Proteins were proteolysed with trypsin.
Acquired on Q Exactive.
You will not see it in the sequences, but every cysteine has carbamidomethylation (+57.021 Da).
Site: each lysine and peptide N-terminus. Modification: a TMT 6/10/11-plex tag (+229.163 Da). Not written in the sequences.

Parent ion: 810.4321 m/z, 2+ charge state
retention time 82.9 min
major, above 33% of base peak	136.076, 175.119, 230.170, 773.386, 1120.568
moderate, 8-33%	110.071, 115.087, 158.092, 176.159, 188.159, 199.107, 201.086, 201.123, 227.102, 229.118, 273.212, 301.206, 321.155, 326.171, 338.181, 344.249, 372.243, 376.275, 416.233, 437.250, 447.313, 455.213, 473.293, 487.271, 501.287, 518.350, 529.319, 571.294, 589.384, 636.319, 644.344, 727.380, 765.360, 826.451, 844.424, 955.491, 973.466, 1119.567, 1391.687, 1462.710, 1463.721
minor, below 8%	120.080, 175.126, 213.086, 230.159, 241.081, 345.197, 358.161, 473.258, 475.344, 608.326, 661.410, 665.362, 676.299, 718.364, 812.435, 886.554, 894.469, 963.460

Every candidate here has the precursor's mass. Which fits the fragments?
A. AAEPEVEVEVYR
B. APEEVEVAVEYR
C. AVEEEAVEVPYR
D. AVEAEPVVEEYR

Pick A, AAEPEVEVEVYR.

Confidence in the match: 0.90
Matched peaks: 136.076 is imm Y; 158.092 is y1-NH3; 175.119 is y1; 230.170 is whole tag; 273.212 is a1; 301.206 is b1; 321.155 is y2-NH3; 326.171 is PEV internal; 338.181 is y2; 344.249 is a2; 358.161 is EVE internal; 372.243 is b2; 437.250 is y3; 455.213 is EPEV internal; 473.293 is a3; 501.287 is b3; 665.362 is y5; 727.380 is b5; 826.451 is b6; 955.491 is b7; 1119.567 is y9